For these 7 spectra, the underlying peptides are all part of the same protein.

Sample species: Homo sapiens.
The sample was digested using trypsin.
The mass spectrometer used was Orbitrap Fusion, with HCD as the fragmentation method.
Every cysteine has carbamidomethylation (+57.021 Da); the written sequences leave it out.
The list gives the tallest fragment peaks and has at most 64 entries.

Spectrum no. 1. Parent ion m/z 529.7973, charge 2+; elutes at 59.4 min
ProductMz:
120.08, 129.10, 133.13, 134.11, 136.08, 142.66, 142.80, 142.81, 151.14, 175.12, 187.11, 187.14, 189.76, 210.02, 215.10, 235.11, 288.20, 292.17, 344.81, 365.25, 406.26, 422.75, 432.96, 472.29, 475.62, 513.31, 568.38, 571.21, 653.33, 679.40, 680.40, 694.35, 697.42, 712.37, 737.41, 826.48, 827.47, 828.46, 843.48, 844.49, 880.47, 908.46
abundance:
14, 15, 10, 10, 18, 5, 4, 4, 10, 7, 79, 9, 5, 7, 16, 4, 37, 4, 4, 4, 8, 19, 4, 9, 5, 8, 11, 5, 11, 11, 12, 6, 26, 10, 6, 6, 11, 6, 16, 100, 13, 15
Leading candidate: DVFER(+6)PSAK(+4) (almost certain, 99%)
Ions assigned: {"imm F": 120.08, "y1-H2O": 133.13, "y1-NH3": 134.11, "y1": 151.14, "a2": 187.11, "b2": 215.10, "y4": 406.26, "y7++": 422.75, "y8++": 472.29, "y5": 568.38, "b5": 653.33, "y6-NH3": 680.40, "y6": 697.42, "y7-H2O": 826.48, "y7-NH3": 827.47, "y7": 844.49, "a8": 880.47, "b8": 908.46}

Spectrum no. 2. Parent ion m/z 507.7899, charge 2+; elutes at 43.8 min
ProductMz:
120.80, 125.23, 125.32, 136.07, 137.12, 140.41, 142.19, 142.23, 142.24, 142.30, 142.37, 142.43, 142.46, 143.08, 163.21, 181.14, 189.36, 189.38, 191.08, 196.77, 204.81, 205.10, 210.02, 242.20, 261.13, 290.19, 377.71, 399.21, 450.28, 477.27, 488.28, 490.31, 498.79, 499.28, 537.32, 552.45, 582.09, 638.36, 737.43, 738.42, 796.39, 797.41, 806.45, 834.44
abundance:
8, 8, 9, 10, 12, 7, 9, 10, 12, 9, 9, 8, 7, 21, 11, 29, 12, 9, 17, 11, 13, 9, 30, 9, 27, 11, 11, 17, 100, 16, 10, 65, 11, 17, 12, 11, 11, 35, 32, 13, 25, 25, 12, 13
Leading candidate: DR(+6)VTVQER(+6) (almost certain, 99%)
Ions assigned: {"y1": 181.14, "b2-NH3": 261.13, "y7++": 450.28, "precursor-H2O++": 498.79, "precursor-NH3++": 499.28, "y4": 537.32, "y5": 638.36, "y6": 737.43, "a7": 806.45, "b7": 834.44}

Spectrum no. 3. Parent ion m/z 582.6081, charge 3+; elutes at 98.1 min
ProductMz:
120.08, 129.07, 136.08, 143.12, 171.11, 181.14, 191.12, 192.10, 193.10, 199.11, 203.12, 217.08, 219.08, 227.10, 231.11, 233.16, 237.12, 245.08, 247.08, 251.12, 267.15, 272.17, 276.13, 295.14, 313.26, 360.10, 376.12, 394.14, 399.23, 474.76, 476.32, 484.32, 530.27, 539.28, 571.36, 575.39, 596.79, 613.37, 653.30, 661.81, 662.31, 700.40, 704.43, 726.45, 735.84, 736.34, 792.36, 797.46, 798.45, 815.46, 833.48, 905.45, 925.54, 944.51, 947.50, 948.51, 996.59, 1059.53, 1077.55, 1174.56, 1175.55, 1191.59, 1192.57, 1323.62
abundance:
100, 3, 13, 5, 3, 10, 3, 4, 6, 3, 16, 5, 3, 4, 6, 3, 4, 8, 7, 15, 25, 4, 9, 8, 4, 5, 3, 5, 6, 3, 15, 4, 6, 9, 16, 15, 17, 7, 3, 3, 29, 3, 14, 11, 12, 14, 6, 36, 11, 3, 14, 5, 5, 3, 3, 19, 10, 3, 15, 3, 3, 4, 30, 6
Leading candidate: GAFFMDEDEEVYK(+4)R(+6) (almost certain, 99%)
Ions assigned: {"imm F": 120.08, "b2": 129.07, "imm Y": 136.08, "y1": 181.14, "int DE-CO": 217.08, "int MD-CO": 219.08, "int DE": 245.08, "int MD": 247.08, "int FF-CO": 267.15, "b3": 276.13, "int FF": 295.14, "y2": 313.26, "int DED": 360.10, "int MDE": 376.12, "int FMD": 394.14, "y7++": 474.76, "y3": 476.32, "y8-H2O++": 530.27, "y8++": 539.28, "y4": 575.39, "y9++": 596.79, "y10-H2O++": 653.30, "y10++": 662.31, "y5": 704.43, "y11++": 735.84, "y11++ isotope": 736.34, "y6-H2O": 815.46, "y6": 833.48, "y7": 948.51, "y8-H2O": 1059.53, "y8": 1077.55, "y9-H2O": 1174.56, "y9-NH3": 1175.55, "y9": 1192.57, "y10": 1323.62}

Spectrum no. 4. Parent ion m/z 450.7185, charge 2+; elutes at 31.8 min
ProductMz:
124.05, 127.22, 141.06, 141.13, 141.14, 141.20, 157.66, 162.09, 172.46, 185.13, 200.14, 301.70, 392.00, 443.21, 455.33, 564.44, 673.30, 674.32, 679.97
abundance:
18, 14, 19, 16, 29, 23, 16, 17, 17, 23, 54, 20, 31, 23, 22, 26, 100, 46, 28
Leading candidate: NLTEEER(+10) (highly likely, 95%)
Ions assigned: {"y1": 185.13, "a2": 200.14, "y3": 443.21, "y5": 673.30}

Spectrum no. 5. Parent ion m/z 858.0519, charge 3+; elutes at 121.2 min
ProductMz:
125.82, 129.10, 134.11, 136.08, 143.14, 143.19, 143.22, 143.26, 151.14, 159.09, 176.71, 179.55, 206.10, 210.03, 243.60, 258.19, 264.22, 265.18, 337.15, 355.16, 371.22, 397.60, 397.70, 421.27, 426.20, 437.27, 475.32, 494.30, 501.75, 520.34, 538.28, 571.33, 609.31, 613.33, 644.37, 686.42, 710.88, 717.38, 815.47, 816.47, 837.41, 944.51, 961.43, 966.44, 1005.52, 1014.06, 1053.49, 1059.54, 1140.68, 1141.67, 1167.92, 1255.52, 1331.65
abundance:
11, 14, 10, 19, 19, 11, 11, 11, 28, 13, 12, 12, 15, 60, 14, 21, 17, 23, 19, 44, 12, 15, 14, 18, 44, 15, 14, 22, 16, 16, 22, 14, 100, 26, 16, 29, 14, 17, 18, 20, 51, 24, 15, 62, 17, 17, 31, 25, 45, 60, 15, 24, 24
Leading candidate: R(+6)PDYAPMESSDEEDEEFQFIK(+4) (almost certain, 99%)
Ions assigned: {"y1-NH3": 134.11, "imm Y": 136.08, "y1": 151.14, "y2": 264.22, "b4": 538.28, "b5": 609.31, "y5": 686.42, "y6": 815.47, "b7": 837.41, "y7": 944.51, "b8": 966.44, "b9": 1053.49, "y8": 1059.54, "b11": 1255.52}

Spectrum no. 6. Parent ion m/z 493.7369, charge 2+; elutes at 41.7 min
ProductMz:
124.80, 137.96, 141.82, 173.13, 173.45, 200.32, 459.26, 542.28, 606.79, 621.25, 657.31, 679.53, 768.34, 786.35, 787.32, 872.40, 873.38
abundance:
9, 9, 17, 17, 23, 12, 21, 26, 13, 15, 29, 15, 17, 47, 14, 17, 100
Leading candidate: ISEDVEER(+10) (almost certain, 99%)
Ions assigned: {"a2": 173.13, "y4": 542.28, "y5": 657.31, "y6-H2O": 768.34, "y6": 786.35, "y7": 873.38}

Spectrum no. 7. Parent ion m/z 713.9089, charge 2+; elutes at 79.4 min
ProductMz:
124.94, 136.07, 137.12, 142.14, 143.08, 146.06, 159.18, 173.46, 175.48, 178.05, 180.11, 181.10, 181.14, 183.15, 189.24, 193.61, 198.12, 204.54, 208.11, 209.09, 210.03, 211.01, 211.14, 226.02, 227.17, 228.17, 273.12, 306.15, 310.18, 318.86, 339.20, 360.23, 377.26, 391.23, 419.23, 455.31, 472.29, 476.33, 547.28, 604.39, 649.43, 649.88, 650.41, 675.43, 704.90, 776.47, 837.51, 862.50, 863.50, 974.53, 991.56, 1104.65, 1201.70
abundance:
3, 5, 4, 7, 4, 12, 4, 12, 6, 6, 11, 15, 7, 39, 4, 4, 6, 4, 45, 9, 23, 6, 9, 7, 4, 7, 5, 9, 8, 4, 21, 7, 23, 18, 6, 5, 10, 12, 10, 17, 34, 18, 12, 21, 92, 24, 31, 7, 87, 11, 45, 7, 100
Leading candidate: QPPIQSTAGAVPVR(+6) (almost certain, 99%)
Ions assigned: {"y1": 181.14, "int PI-CO": 183.15, "a2": 198.12, "b2-H2O": 208.11, "b2-NH3": 209.09, "int PI": 211.14, "b3-NH3": 306.15, "int PIQ": 339.20, "y3-NH3": 360.23, "y3": 377.26, "b4-NH3": 419.23, "y4": 476.33, "b5-NH3": 547.28, "y6": 604.39, "y13++": 649.88, "y7": 675.43, "precursor-H2O++": 704.90, "y8": 776.47, "y9": 863.50, "y10-NH3": 974.53, "y10": 991.56, "y11": 1104.65, "y12": 1201.70}

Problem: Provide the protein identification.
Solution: Microfibrillar-associated protein 1 (MFAP1, P55081).

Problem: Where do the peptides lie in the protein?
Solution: QPPIQSTAGAVPVR (10-23), RPDYAPMESSDEEDEEFQFIK (44-64), ISEDVEER (93-100), DRVTVQER (208-215), NLTEEER (309-315), GAFFMDEDEEVYKR (345-358), DVFERPSAK (426-434).

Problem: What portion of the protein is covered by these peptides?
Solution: They account for 81 of the protein's 439 residues (18%).